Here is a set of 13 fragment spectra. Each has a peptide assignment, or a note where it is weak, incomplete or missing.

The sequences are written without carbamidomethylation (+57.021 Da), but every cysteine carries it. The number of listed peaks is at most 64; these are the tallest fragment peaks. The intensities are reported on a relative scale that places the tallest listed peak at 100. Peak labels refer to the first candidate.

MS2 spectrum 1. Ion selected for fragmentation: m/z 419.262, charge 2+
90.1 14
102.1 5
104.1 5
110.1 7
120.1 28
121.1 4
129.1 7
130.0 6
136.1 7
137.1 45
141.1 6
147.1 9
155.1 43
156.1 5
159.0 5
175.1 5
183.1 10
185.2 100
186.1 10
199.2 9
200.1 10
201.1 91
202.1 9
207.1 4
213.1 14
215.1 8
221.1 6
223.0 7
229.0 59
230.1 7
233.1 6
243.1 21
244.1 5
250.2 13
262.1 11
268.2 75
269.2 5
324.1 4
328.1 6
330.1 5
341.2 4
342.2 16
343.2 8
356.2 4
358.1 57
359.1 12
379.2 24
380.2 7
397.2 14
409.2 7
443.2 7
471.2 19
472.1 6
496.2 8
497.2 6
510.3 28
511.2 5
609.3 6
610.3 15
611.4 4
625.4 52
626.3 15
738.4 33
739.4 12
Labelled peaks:
| m/z | ion |
|---|---|
| 155.1 | y1 |
| 268.2 | y2 |
| 397.2 | y3 |
| 510.3 | y4 |
| 625.4 | y5 |
| 738.4 | y6 |
| 213.1 | b2 |
| 328.1 | b3 |
| 137.1 | y1-18 |
| 250.2 | y2-18 |
| 379.2 | y3-18 |
| 185.2 | a2 |
| 511.2 | y4+i |
| 626.3 | y5+i |
| 739.4 | y6+i |
Match: VLDLELK[Label:13C(6)15N(2)] 99%
Formula: C32[13C]6H68N6[15N]2O12
Theoretical neutral mass: 836.5099 Da
Measured neutral mass: 836.509 Da
Residues whose order the peaks leave open: none

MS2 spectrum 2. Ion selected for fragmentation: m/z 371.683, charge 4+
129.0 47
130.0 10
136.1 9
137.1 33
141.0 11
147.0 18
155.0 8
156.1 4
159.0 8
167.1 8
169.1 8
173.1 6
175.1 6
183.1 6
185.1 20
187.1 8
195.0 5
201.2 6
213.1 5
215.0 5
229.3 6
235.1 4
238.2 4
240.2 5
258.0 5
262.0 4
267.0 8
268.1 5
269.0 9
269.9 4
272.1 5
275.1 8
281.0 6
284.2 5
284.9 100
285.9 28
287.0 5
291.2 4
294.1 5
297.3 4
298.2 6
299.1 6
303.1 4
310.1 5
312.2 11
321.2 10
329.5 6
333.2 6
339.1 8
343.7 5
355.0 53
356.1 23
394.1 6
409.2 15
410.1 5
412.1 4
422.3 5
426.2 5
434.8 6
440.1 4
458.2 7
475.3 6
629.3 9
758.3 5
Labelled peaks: no assignments
Match: no reliable match
Measured neutral mass: 1482.703 Da

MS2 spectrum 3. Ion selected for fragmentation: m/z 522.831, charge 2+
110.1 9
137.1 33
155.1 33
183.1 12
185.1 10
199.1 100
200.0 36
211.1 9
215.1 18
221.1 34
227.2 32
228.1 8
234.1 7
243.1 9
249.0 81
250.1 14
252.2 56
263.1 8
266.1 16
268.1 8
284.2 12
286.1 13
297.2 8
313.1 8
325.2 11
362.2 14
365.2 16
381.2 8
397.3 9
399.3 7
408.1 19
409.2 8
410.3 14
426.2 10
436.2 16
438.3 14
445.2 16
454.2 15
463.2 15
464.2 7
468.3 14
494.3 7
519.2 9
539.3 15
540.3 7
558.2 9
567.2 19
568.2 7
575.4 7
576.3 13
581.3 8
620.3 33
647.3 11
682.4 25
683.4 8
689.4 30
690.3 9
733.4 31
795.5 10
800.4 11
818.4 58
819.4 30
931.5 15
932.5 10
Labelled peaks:
| m/z | ion |
|---|---|
| 155.1 | y1 |
| 252.2 | y2 |
| 365.2 | y3 |
| 575.4 | y5 |
| 689.4 | y7 |
| 818.4 | y8 |
| 931.5 | y9 |
| 227.2 | b2 |
| 567.2 | b6 |
| 137.1 | y1-18 |
| 234.1 | y2-18 |
| 800.4 | y8-18 |
| 199.1 | a2 |
| 539.3 | a6 |
| 568.2 | b6+i |
| 690.3 | y7+i |
| 819.4 | y8+i |
| 932.5 | y9+i |
Match: ILEGGPILPK[Label:13C(6)15N(2)] 99%
Formula: C43[13C]6H85N9[15N]2O13
Theoretical neutral mass: 1043.6470 Da
Measured neutral mass: 1043.647 Da
Residues whose order the peaks leave open: none

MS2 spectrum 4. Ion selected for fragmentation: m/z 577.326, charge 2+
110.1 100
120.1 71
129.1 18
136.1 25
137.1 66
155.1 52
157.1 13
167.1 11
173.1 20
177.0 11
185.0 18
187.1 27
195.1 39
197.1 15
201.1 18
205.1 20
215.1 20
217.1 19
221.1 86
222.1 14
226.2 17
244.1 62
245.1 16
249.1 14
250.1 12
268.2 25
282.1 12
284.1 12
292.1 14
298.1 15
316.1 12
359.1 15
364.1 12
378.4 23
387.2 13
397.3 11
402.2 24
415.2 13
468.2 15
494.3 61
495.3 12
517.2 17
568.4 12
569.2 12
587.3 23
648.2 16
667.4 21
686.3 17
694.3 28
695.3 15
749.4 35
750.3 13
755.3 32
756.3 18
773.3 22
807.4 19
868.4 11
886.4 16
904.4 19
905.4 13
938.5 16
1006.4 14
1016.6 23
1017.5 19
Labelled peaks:
| m/z | ion |
|---|---|
| 155.1 | y1 |
| 268.2 | y2 |
| 468.2 | y4 |
| 1016.6 | y10 |
| 195.1 | b2 |
| 282.1 | b3 |
| 221.1 | b5^2 |
| 587.3 | b6 |
| 686.3 | b7 |
| 773.3 | b8 |
| 886.4 | b9 |
| 137.1 | y1-18 |
| 177.0 | b2-18 |
| 569.2 | b6-18 |
| 755.3 | b8-18 |
| 868.4 | b9-18 |
| 167.1 | a2 |
| 568.4 | prec-18^2 |
| 120.1 | Imm-F |
| 756.3 | b8-18+i |
| 1017.5 | y10+i |
Match: HGSASFVSLLK[Label:13C(6)15N(2)] 99%
Formula: C46[13C]6H84N12[15N]2O15
Theoretical neutral mass: 1152.6383 Da
Measured neutral mass: 1152.637 Da
Residues whose order the peaks leave open: A4-S5

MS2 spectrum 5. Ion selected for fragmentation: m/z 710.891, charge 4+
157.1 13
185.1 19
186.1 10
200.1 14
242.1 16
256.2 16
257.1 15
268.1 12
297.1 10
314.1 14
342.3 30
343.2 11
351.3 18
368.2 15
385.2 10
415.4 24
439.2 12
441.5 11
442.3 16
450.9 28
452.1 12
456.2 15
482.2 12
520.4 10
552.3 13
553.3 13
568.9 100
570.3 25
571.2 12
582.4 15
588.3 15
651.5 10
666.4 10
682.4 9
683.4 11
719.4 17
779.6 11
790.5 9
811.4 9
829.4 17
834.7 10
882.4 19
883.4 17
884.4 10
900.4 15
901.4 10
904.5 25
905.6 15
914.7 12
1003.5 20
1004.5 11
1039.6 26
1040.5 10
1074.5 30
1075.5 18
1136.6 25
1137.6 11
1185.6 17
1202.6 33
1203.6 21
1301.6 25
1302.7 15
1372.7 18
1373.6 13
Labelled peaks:
| m/z | ion |
|---|---|
| 268.1 | y2 |
| 582.4 | y5 |
| 719.4 | y6 |
| 790.5 | y7 |
| 904.5 | y8 |
| 1003.5 | y9 |
| 1074.5 | y10 |
| 1202.6 | y11 |
| 1301.6 | y12 |
| 651.5 | y12^2 |
| 1372.7 | y13 |
| 482.2 | y14^3 |
| 779.6 | y15^2 |
| 914.7 | y18^2 |
| 588.3 | b6 |
| 829.4 | b8 |
| 900.4 | b9 |
| 1185.6 | y11-17 |
| 570.3 | b6-18 |
| 683.4 | b7-18 |
| 342.3 | b7-18^2 |
| 882.4 | b9-18 |
| 901.4 | b9+i |
| 905.6 | y8+i |
| 1004.5 | y9+i |
| 1075.5 | y10+i |
| 1203.6 | y11+i |
| 1302.7 | y12+i |
| 1373.6 | y13+i |
Match: QTASVTLQAIAAQNAAVQAVNAHSNILK[Label:13C(6)15N(2)] 99%
Formula: C115[13C]6H206N36[15N]2O40
Theoretical neutral mass: 2839.5396 Da
Measured neutral mass: 2839.535 Da
Residues whose order the peaks leave open: Q1-T6, L7-Q8, A11-Q13, S24-I26, L27-K28

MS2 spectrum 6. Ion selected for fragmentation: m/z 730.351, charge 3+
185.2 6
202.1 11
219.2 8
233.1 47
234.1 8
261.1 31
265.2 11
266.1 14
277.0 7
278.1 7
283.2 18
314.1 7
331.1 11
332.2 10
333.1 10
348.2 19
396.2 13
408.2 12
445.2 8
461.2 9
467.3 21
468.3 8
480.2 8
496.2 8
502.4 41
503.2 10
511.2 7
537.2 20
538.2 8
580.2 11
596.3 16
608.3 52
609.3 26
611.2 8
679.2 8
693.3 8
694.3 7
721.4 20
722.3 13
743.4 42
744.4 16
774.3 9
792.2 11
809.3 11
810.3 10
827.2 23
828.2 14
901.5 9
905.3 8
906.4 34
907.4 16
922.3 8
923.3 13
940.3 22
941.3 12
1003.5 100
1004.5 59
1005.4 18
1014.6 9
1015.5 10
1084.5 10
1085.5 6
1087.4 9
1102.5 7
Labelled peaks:
| m/z | ion |
|---|---|
| 283.2 | y2 |
| 396.2 | y3 |
| 467.3 | y4 |
| 596.3 | y5 |
| 743.4 | y6 |
| 906.4 | y7 |
| 1003.5 | y8 |
| 502.4 | y8^2 |
| 1102.5 | y9 |
| 219.2 | b2 |
| 496.2 | b4 |
| 611.2 | b5 |
| 827.2 | b7 |
| 940.3 | b8 |
| 1087.4 | b9 |
| 265.2 | y2-18 |
| 266.1 | y2-17 |
| 1084.5 | y9-18 |
| 809.3 | b7-18 |
| 922.3 | b8-18 |
| 923.3 | b8-17 |
| 468.3 | y4+i |
| 744.4 | y6+i |
| 828.2 | b7+i |
| 907.4 | y7+i |
| 941.3 | b8+i |
| 1004.5 | y8+i |
Match: MSNYDTDLFVPYFEAIQK[Label:13C(6)15N(2)] 99%
Formula: C95[13C]6H145N19[15N]2O31S
Theoretical neutral mass: 2188.0278 Da
Measured neutral mass: 2188.031 Da
Residues whose order the peaks leave open: M1-S2, N3-Y4, T6-D7, Q17-K18

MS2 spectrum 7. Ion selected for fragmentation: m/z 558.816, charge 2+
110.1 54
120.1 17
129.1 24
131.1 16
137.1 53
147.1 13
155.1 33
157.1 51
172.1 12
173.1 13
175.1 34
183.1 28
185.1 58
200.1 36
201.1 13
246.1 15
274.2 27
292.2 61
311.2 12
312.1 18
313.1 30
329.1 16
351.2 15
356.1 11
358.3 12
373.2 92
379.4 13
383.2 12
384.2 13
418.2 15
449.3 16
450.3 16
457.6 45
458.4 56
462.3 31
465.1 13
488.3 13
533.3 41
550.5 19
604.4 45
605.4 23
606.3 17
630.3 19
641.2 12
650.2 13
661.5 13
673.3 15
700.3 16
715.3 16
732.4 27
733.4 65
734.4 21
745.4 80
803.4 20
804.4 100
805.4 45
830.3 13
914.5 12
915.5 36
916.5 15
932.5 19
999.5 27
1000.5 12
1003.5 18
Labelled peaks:
| m/z | ion |
|---|---|
| 155.1 | y1 |
| 292.2 | y2 |
| 462.3 | y4 |
| 533.3 | y5 |
| 604.4 | y6 |
| 733.4 | y7 |
| 804.4 | y8 |
| 932.5 | y9 |
| 1003.5 | y10 |
| 185.1 | b2 |
| 313.1 | b3 |
| 384.2 | b4 |
| 137.1 | y1-18 |
| 274.2 | y2-18 |
| 715.3 | y7-18 |
| 914.5 | y9-18 |
| 157.1 | a2 |
| 356.1 | a4 |
| 110.1 | Imm-H |
| 605.4 | y6+i |
| 734.4 | y7+i |
| 805.4 | y8+i |
Match: LAQAEAAGLHK[Label:13C(6)15N(2)] 99%
Formula: C42[13C]6H81N13[15N]2O15
Theoretical neutral mass: 1115.6179 Da
Measured neutral mass: 1115.617 Da
Residues whose order the peaks leave open: G8-L9

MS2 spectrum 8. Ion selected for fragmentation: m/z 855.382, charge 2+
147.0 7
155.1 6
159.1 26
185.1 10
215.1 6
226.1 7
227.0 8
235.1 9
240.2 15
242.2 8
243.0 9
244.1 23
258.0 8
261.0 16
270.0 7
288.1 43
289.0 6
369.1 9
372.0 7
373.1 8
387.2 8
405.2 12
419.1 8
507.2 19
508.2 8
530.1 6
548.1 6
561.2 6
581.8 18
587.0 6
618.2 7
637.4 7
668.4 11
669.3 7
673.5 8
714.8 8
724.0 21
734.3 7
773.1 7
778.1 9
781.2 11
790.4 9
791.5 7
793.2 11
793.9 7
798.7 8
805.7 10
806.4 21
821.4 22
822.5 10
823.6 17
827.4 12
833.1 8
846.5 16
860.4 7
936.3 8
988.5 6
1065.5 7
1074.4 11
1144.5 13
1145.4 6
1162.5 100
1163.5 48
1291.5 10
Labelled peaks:
| m/z | ion |
|---|---|
| 155.1 | y1 |
| 507.2 | y4 |
| 734.3 | y7 |
| 821.4 | y8 |
| 936.3 | y9 |
| 1065.5 | y10 |
| 1162.5 | y11 |
| 581.8 | y11^2 |
| 1291.5 | y12 |
| 159.1 | b2 |
| 288.1 | b3 |
| 419.1 | b4 |
| 548.1 | b5 |
| 1144.5 | y11-18 |
| 637.4 | y12-18^2 |
| 270.0 | b3-18 |
| 530.1 | b5-18 |
| 846.5 | prec-18^2 |
| 508.2 | y4+i |
| 822.5 | y8+i |
| 1163.5 | y11+i |
Match: SAEMEPEDSGGIHSQK[Label:13C(6)15N(2)] 99%
Formula: C62[13C]6H108N18[15N]2O29S
Theoretical neutral mass: 1708.7454 Da
Measured neutral mass: 1708.749 Da
Residues whose order the peaks leave open: S1-A2, G10-I12, H13-Q15

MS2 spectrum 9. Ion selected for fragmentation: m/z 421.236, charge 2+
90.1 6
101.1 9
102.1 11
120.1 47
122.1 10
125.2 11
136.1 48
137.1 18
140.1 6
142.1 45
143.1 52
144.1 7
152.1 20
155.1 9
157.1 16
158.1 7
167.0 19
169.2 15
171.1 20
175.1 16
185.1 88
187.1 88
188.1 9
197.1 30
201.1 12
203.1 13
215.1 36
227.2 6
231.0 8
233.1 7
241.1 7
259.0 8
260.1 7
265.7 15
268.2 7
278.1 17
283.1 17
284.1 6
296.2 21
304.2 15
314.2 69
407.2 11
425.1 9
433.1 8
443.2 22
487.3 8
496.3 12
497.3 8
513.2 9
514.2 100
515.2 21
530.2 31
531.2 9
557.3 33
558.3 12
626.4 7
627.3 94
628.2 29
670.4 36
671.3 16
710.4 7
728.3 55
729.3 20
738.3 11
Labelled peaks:
| m/z | ion |
|---|---|
| 185.1 | y1 |
| 314.2 | y2 |
| 443.2 | y3 |
| 514.2 | y4 |
| 627.3 | y5 |
| 728.3 | y6 |
| 215.1 | b2 |
| 167.0 | y1-18 |
| 296.2 | y2-18 |
| 710.4 | y6-18 |
| 197.1 | b2-18 |
| 187.1 | a2 |
| 515.2 | y4+i |
| 628.2 | y5+i |
| 729.3 | y6+i |
Match: LTIAEER[Label:13C(6)15N(4)] 99%
Formula: C29[13C]6H62N6[15N]4O13
Theoretical neutral mass: 840.4581 Da
Measured neutral mass: 840.457 Da
Residues whose order the peaks leave open: none

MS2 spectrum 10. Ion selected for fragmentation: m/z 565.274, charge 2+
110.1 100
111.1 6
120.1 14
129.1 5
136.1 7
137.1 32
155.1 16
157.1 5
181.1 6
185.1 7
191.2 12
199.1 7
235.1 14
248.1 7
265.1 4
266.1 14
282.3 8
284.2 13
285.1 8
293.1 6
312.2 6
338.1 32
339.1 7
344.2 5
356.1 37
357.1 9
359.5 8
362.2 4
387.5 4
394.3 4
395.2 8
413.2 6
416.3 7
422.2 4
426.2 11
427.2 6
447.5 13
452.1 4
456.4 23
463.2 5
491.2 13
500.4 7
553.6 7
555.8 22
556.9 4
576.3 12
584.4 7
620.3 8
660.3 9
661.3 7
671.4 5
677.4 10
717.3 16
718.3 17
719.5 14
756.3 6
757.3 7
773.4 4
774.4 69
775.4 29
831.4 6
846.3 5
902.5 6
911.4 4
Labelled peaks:
| m/z | ion |
|---|---|
| 155.1 | y1 |
| 284.2 | y2 |
| 413.2 | y3 |
| 576.3 | y4 |
| 677.4 | y5 |
| 774.4 | y6 |
| 911.4 | y7 |
| 456.4 | y7^2 |
| 356.1 | b3 |
| 717.3 | b6 |
| 846.3 | b7 |
| 137.1 | y1-18 |
| 266.1 | y2-18 |
| 395.2 | y3-18 |
| 660.3 | y5-17 |
| 756.3 | y6-18 |
| 757.3 | y6-17 |
| 338.1 | b3-18 |
| 191.2 | a2 |
| 110.1 | Imm-H |
| 120.1 | Imm-F |
| 136.1 | Imm-Y |
| 357.1 | b3+i |
| 775.4 | y6+i |
Match: AFHPTYEEK[Label:13C(6)15N(2)] 99%
Formula: C46[13C]6H72N10[15N]2O16
Theoretical neutral mass: 1128.5331 Da
Measured neutral mass: 1128.533 Da
Residues whose order the peaks leave open: A1-F2

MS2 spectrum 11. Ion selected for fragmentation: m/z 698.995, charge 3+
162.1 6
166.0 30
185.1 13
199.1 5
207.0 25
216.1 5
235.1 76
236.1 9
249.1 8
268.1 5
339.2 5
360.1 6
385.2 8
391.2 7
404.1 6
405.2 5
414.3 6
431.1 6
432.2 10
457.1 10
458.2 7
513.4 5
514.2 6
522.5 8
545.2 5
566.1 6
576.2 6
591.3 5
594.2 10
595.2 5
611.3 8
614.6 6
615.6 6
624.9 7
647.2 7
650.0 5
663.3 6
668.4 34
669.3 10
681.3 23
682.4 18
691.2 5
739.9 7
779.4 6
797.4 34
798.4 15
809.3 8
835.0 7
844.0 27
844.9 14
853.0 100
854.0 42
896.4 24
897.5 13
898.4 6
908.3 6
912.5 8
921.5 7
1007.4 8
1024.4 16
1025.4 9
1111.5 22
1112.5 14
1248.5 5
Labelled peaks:
| m/z | ion |
|---|---|
| 185.1 | y1 |
| 385.2 | y3 |
| 514.2 | y4 |
| 611.3 | y5 |
| 668.4 | y6 |
| 797.4 | y7 |
| 896.4 | y8 |
| 1024.4 | y9 |
| 1111.5 | y10 |
| 1248.5 | y11 |
| 624.9 | y11^2 |
| 739.9 | y13^2 |
| 853.0 | y15^2 |
| 921.5 | y16^2 |
| 391.2 | b4 |
| 779.4 | y7-18 |
| 1007.4 | y9-17 |
| 844.0 | y15-18^2 |
| 912.5 | y16-18^2 |
| 591.3 | b11-18^2 |
| 669.3 | y6+i |
| 798.4 | y7+i |
| 897.5 | y8+i |
| 1025.4 | y9+i |
| 1112.5 | y10+i |
Match: GVPHPEDDHSQVEGPESLR[Label:13C(6)15N(4)] 99%
Formula: C81[13C]6H133N23[15N]4O33
Theoretical neutral mass: 2093.9642 Da
Measured neutral mass: 2093.963 Da
Residues whose order the peaks leave open: G1-P3, P5-E6, S17-L18

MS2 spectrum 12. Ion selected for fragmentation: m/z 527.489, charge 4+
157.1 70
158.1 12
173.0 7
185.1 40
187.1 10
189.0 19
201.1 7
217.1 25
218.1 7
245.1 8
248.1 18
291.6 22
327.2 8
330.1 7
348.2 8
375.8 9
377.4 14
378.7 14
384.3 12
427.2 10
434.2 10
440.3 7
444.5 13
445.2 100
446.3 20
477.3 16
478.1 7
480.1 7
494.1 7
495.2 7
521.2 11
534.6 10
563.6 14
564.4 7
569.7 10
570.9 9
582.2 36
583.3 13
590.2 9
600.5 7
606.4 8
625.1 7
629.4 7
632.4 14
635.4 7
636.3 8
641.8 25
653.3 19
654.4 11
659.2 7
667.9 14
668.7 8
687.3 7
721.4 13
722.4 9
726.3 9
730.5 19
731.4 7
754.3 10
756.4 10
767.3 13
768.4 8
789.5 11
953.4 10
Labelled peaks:
| m/z | ion |
|---|---|
| 348.2 | y2 |
| 445.2 | y3 |
| 582.2 | y4 |
| 291.6 | y4^2 |
| 653.3 | y5 |
| 327.2 | y5^2 |
| 767.3 | y6 |
| 384.3 | y6^2 |
| 953.4 | y8 |
| 477.3 | y8^2 |
| 534.6 | y9^2 |
| 721.4 | y12^2 |
| 789.5 | y13^2 |
| 606.4 | b11^2 |
| 330.1 | y2-18 |
| 427.2 | y3-18 |
| 590.2 | y10-18^2 |
| 754.3 | b14-18^2 |
| 157.1 | a2 |
| 185.1 | y1 or b2 |
| 641.8 | y16^3 or b17^3 |
| 446.3 | y3+i |
| 583.3 | y4+i |
| 768.4 | y6+i |
Match: ALSEEK[Label:13C(6)15N(2)]DEEDGENAHPYR[Label:13C(6)15N(4)] 99%
Formula: C74[13C]12H129N19[15N]6O36
Theoretical neutral mass: 2105.9257 Da
Measured neutral mass: 2105.927 Da
Residues whose order the peaks leave open: A1-E5, D7-E9, Y17-R18

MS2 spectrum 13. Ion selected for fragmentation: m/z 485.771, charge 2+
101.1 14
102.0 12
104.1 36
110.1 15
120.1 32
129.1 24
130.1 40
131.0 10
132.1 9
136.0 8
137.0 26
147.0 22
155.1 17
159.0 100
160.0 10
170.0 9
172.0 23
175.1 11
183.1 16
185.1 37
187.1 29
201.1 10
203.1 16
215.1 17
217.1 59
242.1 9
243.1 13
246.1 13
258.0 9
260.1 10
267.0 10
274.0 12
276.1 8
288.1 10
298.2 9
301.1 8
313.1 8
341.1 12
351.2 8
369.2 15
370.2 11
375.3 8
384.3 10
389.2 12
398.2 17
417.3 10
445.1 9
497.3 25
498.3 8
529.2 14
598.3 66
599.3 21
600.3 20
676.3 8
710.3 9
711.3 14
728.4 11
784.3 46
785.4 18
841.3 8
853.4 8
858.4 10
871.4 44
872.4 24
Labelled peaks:
| m/z | ion |
|---|---|
| 185.1 | y1 |
| 298.2 | y2 |
| 369.2 | y3 |
| 497.3 | y4 |
| 598.3 | y5 |
| 784.3 | y6 |
| 871.4 | y7 |
| 187.1 | b2 |
| 351.2 | y3-18 |
| 853.4 | y7-18 |
| 498.3 | y4+i |
| 599.3 | y5+i |
| 785.4 | y6+i |
| 872.4 | y7+i |
Match: VSWTQALR[Label:13C(6)15N(4)] 99%
Formula: C37[13C]6H69N9[15N]4O12
Theoretical neutral mass: 969.5271 Da
Measured neutral mass: 969.527 Da
Residues whose order the peaks leave open: none

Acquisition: Species of origin: Homo sapiens. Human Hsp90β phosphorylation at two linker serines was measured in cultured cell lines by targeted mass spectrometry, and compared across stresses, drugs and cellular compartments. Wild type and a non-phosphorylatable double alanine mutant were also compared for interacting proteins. Spectrometer: Orbitrap Fusion. MS2 resolution: low (0.5 m/z tolerance).